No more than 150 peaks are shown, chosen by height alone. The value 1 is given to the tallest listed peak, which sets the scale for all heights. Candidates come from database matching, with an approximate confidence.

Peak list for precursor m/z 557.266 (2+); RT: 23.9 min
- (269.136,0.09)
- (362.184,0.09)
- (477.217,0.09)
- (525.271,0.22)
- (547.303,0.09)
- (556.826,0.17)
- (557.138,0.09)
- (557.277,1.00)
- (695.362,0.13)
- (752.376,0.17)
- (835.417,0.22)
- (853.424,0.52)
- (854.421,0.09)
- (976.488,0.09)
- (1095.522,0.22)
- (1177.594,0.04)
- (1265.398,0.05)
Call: M(ox)LTGFASQDK [90%]
Modified residues: oxidation on M1
Monoisotopic mass: 1112.5172 Da
Bonds covered: 3 of 9
Observed mass: 1112.517 Da
Order not fixed by the main ion series: M1-L2, F5-K10
Fragment matches:
557.277,precursor(2+)
853.424,y_8
835.417,y_8-18
752.376,y_7
695.362,y_6
362.184,b_3
854.421,y_8 iso1

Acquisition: Peptides were generated by digestion with trypsin.